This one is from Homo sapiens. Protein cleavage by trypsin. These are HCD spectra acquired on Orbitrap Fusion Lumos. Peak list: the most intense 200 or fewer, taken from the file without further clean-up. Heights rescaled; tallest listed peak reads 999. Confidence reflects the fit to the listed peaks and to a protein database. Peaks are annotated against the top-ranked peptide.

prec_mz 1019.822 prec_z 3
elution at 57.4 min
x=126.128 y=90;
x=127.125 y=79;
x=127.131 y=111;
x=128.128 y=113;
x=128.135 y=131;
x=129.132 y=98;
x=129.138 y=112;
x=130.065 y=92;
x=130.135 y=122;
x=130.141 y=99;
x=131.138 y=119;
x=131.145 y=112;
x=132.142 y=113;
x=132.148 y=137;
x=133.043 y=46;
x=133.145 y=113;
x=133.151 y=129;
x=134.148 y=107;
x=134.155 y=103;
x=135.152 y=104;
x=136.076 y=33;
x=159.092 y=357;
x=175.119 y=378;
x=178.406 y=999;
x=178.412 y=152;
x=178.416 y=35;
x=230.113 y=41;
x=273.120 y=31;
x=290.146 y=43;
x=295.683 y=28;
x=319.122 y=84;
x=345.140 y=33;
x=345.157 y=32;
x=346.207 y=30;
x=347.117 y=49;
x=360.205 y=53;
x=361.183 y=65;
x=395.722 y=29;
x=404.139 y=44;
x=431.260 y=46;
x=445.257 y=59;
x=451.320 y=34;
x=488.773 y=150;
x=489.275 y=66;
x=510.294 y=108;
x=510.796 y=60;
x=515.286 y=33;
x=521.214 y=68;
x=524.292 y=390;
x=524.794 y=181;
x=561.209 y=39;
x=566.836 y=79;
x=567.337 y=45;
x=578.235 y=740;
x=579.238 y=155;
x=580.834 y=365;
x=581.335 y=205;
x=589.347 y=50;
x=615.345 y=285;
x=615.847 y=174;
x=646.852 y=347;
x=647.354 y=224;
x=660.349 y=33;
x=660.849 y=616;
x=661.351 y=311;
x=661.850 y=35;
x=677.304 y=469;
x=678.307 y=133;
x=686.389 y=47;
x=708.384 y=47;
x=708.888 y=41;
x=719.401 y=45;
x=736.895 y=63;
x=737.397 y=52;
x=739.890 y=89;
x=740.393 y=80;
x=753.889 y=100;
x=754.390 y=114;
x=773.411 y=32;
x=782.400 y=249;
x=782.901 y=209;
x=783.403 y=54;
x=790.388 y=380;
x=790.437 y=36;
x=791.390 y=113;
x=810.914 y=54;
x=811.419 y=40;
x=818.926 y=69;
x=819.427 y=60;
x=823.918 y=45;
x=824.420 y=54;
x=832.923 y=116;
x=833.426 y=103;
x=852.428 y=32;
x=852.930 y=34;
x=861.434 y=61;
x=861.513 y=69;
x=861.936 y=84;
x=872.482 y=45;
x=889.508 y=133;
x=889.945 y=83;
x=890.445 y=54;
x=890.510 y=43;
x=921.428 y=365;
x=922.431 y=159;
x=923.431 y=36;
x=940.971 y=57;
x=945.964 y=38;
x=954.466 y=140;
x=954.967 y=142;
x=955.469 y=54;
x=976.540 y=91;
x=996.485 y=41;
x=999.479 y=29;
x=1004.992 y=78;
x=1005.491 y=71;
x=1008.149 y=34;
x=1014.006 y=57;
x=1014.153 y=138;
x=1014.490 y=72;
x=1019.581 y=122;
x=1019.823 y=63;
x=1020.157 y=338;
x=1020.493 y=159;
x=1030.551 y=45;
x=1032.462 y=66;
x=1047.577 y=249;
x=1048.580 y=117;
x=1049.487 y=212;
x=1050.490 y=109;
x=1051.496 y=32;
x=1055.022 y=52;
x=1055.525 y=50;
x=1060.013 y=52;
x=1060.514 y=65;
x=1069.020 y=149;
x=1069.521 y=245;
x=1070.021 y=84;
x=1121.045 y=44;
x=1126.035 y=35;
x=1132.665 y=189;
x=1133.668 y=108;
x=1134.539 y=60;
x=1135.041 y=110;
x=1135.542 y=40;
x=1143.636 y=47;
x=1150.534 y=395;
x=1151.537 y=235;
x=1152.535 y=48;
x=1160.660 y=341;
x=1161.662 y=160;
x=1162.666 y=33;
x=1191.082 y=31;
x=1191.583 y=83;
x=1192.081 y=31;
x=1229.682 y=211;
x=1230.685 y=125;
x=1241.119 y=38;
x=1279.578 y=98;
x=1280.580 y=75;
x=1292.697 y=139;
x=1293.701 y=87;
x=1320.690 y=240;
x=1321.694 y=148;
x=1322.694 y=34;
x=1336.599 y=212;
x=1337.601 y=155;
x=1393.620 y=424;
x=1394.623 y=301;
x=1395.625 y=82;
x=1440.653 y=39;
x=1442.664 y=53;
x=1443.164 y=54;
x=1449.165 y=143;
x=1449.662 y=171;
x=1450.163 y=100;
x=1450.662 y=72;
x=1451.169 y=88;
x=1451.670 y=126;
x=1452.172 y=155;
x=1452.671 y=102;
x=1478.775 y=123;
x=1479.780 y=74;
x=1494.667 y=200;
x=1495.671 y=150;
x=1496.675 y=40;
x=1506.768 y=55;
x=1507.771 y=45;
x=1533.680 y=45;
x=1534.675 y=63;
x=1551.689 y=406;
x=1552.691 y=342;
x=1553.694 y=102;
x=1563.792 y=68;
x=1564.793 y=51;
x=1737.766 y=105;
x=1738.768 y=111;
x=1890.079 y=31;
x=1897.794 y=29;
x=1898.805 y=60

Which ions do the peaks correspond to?
| m/z | ion |
|---|---|
| 175.119 | y1 |
| 290.146 | y2 |
| 361.183 | y3 |
| 521.214 | y4 |
| 578.235 | y5 |
| 677.304 | y6 |
| 790.388 | y7 |
| 921.428 | y8 |
| 1049.487 | y9 |
| 1150.534 | y10 |
| 1279.578 | y11 |
| 1336.599 | y12 |
| 1393.620 | y13 |
| 1494.667 | y14 |
| 1551.689 | y15 |
| 1737.766 | y16 |
| 1897.794 | y17 |
| 295.683 | b2²⁺ |
| 719.401 | b3 |
| 360.205 | b3²⁺ |
| 790.437 | b4 |
| 395.722 | b4²⁺ |
| 889.508 | b5 |
| 445.257 | b5²⁺ |
| 976.540 | b6 |
| 488.773 | b6²⁺ |
| 1047.577 | b7 |
| 524.292 | b7²⁺ |
| 1160.660 | b8 |
| 580.834 | b8²⁺ |
| 1320.690 | b9 |
| 660.849 | b9²⁺ |
| 1506.768 | b10 |
| 753.889 | b10²⁺ |
| 1563.792 | b11 |
| 782.400 | b11²⁺ |
| 832.923 | b12²⁺ |
| 861.434 | b13²⁺ |
| 889.945 | b14²⁺ |
| 954.466 | b15²⁺ |
| 1004.992 | b16²⁺ |
| 1069.020 | b17²⁺ |
| 1134.539 | b18²⁺ |
| 1191.082 | b19²⁺ |
| 273.120 | y2-NH3 |
| 561.209 | y5-NH3 |
| 1032.462 | y9-NH3 |
| 1533.680 | y15-H2O |
| 1534.675 | y15-NH3 |
| 773.411 | b4-NH3 |
| 872.482 | b5-NH3 |
| 1030.551 | b7-NH3 |
| 515.286 | b7-H2O²⁺ |
| 1143.636 | b8-NH3 |
| 823.918 | b12-H2O²⁺ |
| 852.428 | b13-H2O²⁺ |
| 996.485 | b16-NH3²⁺ |
| 1060.013 | b17-H2O²⁺ |
| 1126.035 | b18-NH3²⁺ |
| 861.513 | a5 |
| 1019.581 | a7 |
| 1132.665 | a8 |
| 1292.697 | a9 |
| 1478.775 | a10 |
| 1014.153 | prec-NH3³⁺ |
| 1019.823 | prec³⁺ |
| 230.113 | int TQ |
| 319.122 | int C(cam)W-CO |
| 345.140 | int TGGE |
| 345.157 | int ALC(cam) |
| 347.117 | int C(cam)W |
| 404.139 | int C(cam)WG |
| 133.043 | Imm-C(cam) |
| 159.092 | Imm-W |
| 126.128 | reporter |
| 127.125 | reporter |
| 127.131 | reporter |
| 128.128 | reporter |
| 128.135 | reporter |
| 129.132 | reporter |
| 129.138 | reporter |
| 130.135 | reporter |
| 130.141 | reporter |
| 131.138 | reporter |
| 131.145 | reporter |
| 132.142 | reporter |
| 132.148 | reporter |
| 133.145 | reporter |
| 133.151 | reporter |
| 134.148 | reporter |
| 134.155 | reporter |
| 135.152 | reporter |
| 489.275 | b6²⁺ isotope |
| 524.794 | b7²⁺ isotope |
| 579.238 | y5 isotope |
| 581.335 | b8²⁺ isotope |
| 661.351 | b9²⁺ isotope |
| 661.850 | b9²⁺ 2nd isotope |
| 678.307 | y6 isotope |
| 754.390 | b10²⁺ isotope |
| 782.901 | b11²⁺ isotope |
| 783.403 | b11²⁺ 2nd isotope |
| 791.390 | y7 isotope |
| 824.420 | b12-H2O²⁺ isotope |
| 833.426 | b12²⁺ isotope |
| 852.930 | b13-H2O²⁺ isotope |
| 861.936 | b13²⁺ isotope |
| 890.445 | b14²⁺ isotope |
| 890.510 | b5 isotope |
| 922.431 | y8 isotope |
| 923.431 | y8 2nd isotope |
| 954.967 | b15²⁺ isotope |
| 955.469 | b15²⁺ 2nd isotope |
| 1005.491 | b16²⁺ isotope |
| 1014.490 | prec-NH3³⁺ isotope |
| 1048.580 | b7 isotope |
| 1050.490 | y9 isotope |
| 1051.496 | y9 2nd isotope |
| 1060.514 | b17-H2O²⁺ isotope |
| 1069.521 | b17²⁺ isotope |
| 1070.021 | b17²⁺ 2nd isotope |
| 1133.668 | a8 isotope |
| 1135.041 | b18²⁺ isotope |
| 1135.542 | b18²⁺ 2nd isotope |
| 1151.537 | y10 isotope |
| 1152.535 | y10 2nd isotope |
| 1161.662 | b8 isotope |
| 1162.666 | b8 2nd isotope |
| 1191.583 | b19²⁺ isotope |
| 1192.081 | b19²⁺ 2nd isotope |
| 1280.580 | y11 isotope |
| 1293.701 | a9 isotope |
| 1321.694 | b9 isotope |
| 1322.694 | b9 2nd isotope |
| 1337.601 | y12 isotope |
| 1394.623 | y13 isotope |
| 1395.625 | y13 2nd isotope |
| 1479.780 | a10 isotope |
| 1495.671 | y14 isotope |
| 1496.675 | y14 2nd isotope |
| 1507.771 | b10 isotope |
| 1552.691 | y15 isotope |
| 1553.694 | y15 2nd isotope |
| 1564.793 | b11 isotope |
| 1738.768 | y16 isotope |
| 1898.805 | y17 isotope |

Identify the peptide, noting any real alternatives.
  (tmtpro)-REEAVSALC(cam)WGTGGETQMLVGC(cam)ADR (99%)

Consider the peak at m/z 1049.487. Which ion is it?
The identity of the m/z 1049.487 peak is y9: the last 9 residues (QMLVGCADR), charge 1+.

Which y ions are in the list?
y1, y2, y3, y4, y5, y6, y7, y8, y9, y10, y11, y12, y13, y14, y15, y16 and y17.

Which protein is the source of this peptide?
WD repeat-containing protein 74 (WDR74, Q6RFH5), residues 41 to 65.